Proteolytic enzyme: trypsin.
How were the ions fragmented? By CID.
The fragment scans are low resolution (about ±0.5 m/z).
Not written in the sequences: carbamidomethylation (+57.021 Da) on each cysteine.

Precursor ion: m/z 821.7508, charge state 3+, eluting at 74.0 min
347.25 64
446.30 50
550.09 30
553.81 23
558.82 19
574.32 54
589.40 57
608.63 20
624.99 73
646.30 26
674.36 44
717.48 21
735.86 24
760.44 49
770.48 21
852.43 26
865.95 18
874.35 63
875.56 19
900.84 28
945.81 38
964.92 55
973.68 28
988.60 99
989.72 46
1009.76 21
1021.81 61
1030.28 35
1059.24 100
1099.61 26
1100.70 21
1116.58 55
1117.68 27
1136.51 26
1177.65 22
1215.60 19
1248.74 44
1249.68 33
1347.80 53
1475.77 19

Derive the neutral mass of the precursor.
2462.231 Da, from (m/z − 1.00728) × 3.

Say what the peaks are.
{"347.25": "y3 +TAR", "446.30": "y4 +V", "574.32": "y5 +Q", "760.44": "y6 +W", "988.60": "y8 +NN", "1116.58": "y9 +Q", "558.82": "y9(2+)", "1215.60": "y10 +V", "608.63": "y10(2+)", "973.68": "y17(2+)", "1030.28": "y18(2+) +L", "646.30": "b6", "717.48": "b7 +A", "553.81": "b10(2+) +IM(ox)E", "1177.65": "b11 +A", "589.40": "b11(2+)", "1248.74": "b12 +A", "624.99": "b12(2+)", "1347.80": "b13 +V", "674.36": "b13(2+)", "1475.77": "b14 +Q", "852.43": "b16(2+) +NN", "945.81": "b17(2+) +W", "1009.76": "b18(2+) +Q", "1059.24": "b19(2+) +V", "1099.61": "y9-17", "874.35": "y7 or y15(2+)", "900.84": "y16-18(2+) or y16-17(2+)", "1136.51": "b21-18(2+) or b21-17(2+)", "989.72": "y8+i", "1100.70": "y9-17+i", "1117.68": "y9+i", "1249.68": "b12+i"}

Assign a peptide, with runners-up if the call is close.
GFSILQAIM(ox)EAAVQNNWQVTAR - 0.99

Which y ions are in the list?
y3, y4, y5, y6, y8, y9, y10, y17 and y18.

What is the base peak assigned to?
For m/z 1059.24, the assignment is b19(2+): the first 19 residues (GFSILQAIMEAAVQNNWQV), charge 2+.